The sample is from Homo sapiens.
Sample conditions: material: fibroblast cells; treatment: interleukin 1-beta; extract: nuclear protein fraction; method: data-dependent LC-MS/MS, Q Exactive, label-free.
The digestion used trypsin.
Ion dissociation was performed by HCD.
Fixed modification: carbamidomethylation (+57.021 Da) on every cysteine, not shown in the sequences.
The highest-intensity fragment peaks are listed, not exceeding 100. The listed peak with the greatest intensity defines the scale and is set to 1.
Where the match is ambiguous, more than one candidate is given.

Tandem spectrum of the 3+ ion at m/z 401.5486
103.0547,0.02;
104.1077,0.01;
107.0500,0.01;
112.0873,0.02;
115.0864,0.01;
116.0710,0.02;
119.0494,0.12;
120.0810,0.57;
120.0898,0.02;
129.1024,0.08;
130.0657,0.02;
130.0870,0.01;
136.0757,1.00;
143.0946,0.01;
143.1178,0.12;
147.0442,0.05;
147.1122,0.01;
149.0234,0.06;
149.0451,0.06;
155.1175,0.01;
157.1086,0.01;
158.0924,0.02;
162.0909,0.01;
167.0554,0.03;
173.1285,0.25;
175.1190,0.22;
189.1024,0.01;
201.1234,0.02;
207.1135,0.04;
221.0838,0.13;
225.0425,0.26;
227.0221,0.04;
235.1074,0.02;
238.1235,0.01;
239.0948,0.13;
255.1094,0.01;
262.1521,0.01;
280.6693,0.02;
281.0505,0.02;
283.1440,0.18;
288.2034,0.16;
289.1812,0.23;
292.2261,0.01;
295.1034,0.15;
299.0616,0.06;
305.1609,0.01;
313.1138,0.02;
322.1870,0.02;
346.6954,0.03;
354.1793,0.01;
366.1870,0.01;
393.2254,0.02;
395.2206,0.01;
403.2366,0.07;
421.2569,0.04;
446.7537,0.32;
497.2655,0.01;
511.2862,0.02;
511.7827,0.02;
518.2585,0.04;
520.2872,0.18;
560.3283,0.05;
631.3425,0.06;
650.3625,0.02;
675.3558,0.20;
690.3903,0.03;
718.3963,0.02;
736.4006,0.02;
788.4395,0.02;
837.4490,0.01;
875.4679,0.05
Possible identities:
1. YFSIDRVFR: 0.99
Modified residues: none; Molecular formula: C57H83N15O14; Calculated mass: 1201.6244 Da; Explained intensity: 64%; Bonds covered: 8 of 8; From protein: Phenylalanine--tRNA ligase alpha subunit (FARSA, Q9Y285); Location: 350-358; Protein's organism: Homo sapiens; Neutral mass: 1201.624 Da
Explained peaks: y(1) (175.12), y(2) (322.19), y(3) (421.26), y(4)++ (289.18), y(5)++ (346.70), y(6)++ (403.24), y(7)++ (446.75), y(8)++ (520.29), y(1)-H2O (157.11), y(1)-NH3 (158.09), y(2)-NH3 (305.16), y(4)-NH3 (560.33), y(4)-NH3++ (280.67), y(5)-NH3 (675.36), y(6)-NH3 (788.44), y(7)-NH3 (875.47), y(8)-H2O++ (511.29), a(2) (283.14), internal-SI-CO (173.13), internal-SI (201.12), internal-FS-CO (207.11), internal-FS (235.11), immonium R-NH3 (112.09), immonium F (120.08), immonium Y (136.08)